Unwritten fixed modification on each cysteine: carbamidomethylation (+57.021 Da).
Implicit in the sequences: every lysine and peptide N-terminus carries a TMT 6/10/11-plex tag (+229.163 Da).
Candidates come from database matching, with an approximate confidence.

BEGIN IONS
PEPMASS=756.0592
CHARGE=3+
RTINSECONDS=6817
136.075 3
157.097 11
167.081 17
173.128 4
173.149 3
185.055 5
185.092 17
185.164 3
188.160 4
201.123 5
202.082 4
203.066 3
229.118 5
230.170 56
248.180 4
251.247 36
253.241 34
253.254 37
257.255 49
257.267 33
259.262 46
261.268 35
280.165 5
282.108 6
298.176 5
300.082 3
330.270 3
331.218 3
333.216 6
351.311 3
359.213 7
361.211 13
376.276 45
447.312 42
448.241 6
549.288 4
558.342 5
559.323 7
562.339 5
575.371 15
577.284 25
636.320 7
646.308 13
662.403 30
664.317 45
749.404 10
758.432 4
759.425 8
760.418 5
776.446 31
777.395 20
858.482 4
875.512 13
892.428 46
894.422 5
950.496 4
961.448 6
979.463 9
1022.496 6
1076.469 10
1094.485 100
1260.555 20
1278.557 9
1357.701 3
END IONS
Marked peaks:
376.276,y1 +K
447.312,y2 +A
575.371,y3 +Q
662.403,y4 +S
776.446,y5 +N
875.512,y6 +V
361.211,b1 +M
448.241,b2 +S
577.284,b3 +E
664.317,b4 +S
777.395,b5 +L
892.428,b6 +D
979.463,b7 +S
1094.485,b8 +D
558.342,y3-NH3
758.432,y5-H2O
759.425,y5-NH3
858.482,y6-NH3
646.308,b4-H2O
961.448,b7-H2O
1076.469,b8-H2O
1260.555,b10-H2O
333.216,a1
549.288,a3
636.320,a4
749.404,a5
157.097,PS-CO internal
167.081,PS-H2O internal
173.128,SL-CO internal
185.055,DS-H2O internal
185.092,PS internal
201.123,SL internal
202.082,NS internal
203.066,DS internal
229.118,LD internal
280.165,PSL-H2O internal
298.176,PSL internal
230.170,cleaved tag
Proposed peptide: MSESLDSDPSLVNSQAK
Confidence in the match: firm
Precursor error: -0.3 ppm
Cleavages seen: 14 of 16
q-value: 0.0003
From protein: Ras-related protein Rab-3C (MGAL_10B039024, A0A8B6FZN1)
Protein's organism: Mytilus galloprovincialis

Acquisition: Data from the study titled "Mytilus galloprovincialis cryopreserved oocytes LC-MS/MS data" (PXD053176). Species sampled: Mytilus galloprovincialis. Conditions of this sample: material: oocytes; multiplexed conditions: seawater control, DMSO 1.5 M, ethylene glycol 1.5 M, each cryoprotectant with flash freezing or monitored slow freezing; fraction: 3. Proteolytic enzyme: trypsin. These spectra were measured on LTQ Orbitrap Elite.